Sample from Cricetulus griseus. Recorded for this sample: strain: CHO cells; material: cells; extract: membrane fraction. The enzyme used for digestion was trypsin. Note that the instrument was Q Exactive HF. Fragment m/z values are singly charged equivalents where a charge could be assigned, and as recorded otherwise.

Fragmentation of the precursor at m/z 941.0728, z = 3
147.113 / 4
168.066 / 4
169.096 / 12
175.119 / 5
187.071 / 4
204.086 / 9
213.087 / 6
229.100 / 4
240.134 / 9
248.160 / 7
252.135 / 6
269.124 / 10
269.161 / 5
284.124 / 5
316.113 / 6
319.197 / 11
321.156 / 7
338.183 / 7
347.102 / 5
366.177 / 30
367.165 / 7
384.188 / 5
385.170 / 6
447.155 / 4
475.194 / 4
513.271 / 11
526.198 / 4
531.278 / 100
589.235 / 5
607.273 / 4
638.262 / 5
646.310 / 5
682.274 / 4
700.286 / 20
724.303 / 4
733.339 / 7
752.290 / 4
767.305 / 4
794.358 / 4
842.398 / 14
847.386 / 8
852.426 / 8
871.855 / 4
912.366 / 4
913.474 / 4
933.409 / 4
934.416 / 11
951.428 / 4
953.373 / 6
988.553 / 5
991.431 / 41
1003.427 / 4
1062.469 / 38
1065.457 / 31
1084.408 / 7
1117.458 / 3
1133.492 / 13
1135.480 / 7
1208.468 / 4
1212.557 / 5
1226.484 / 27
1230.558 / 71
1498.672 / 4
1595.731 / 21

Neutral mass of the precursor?
The expression (m/z − 1.00728) × 3 evaluates to 2820.197 Da.

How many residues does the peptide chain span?
Length: 28 residues.

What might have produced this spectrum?
AAMGEEYKADC[Carbamidomethyl]PPGNPAAGSNSDPDATK
Confidence: 0.99
Could also be: -

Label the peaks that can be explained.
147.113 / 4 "y1"
168.066 / 4 "?"
169.096 / 12 "int. PA"
175.119 / 5 "?"
187.071 / 4 "int. GE"
204.086 / 9 "?"
213.087 / 6 "int. DP"
229.100 / 4 "?"
240.134 / 9 "int. PAA"
248.160 / 7 "y2"
252.135 / 6 "int. PPG"
269.124 / 10 "int. PGN"
269.161 / 5 "?"
284.124 / 5 "int. PDA"
316.113 / 6 "int. GEE"
319.197 / 11 "y3"
321.156 / 7 "?"
338.183 / 7 "?"
347.102 / 5 "int. ADC[Carbamidomethyl]"
366.177 / 30 "int. PPGN"
367.165 / 7 "y7++"
384.188 / 5 "int. PAAGS"
385.170 / 6 "int. PDAT"
447.155 / 4 "int. MGEE"
475.194 / 4 "int. KADC[Carbamidomethyl]"
513.271 / 11 "y5-H2O"
526.198 / 4 "?"
531.278 / 100 "y5"
589.235 / 5 "b6"
607.273 / 4 "y13-NH3++"
638.262 / 5 "?"
646.310 / 5 "y6"
682.274 / 4 "?"
700.286 / 20 "?"
724.303 / 4 "?"
733.339 / 7 "y7"
752.290 / 4 "b7"
767.305 / 4 "?"
794.358 / 4 "?"
842.398 / 14 "?"
847.386 / 8 "y8"
852.426 / 8 "?"
871.855 / 4 "b17-NH3++"
912.366 / 4 "?"
913.474 / 4 "?"
933.409 / 4 "b9-H2O"
934.416 / 11 "y9"
951.428 / 4 "b9"
953.373 / 6 "?"
988.553 / 5 "?"
991.431 / 41 "y10"
1003.427 / 4 "?"
1062.469 / 38 "y11"
1065.457 / 31 "?"
1084.408 / 7 "?"
1117.458 / 3 "?"
1133.492 / 13 "y12"
1135.480 / 7 "?"
1208.468 / 4 "b11-H2O"
1212.557 / 5 "y13-H2O"
1226.484 / 27 "b11"
1230.558 / 71 "y13"
1498.672 / 4 "y16"
1595.731 / 21 "y17"

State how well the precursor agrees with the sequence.
Calculated m/z: 941.0728; error: 0.0 ppm.

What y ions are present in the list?
y1, y2, y3, y5, y6, y7, y8, y9, y10, y11, y12, y13, y16 and y17.

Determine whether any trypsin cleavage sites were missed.
Cleavage did not occur after K8; the total is 1.

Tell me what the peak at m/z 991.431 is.
Peak at m/z 991.431, assigned y10: the last 10 residues (GSNSDPDATK), charge 1+.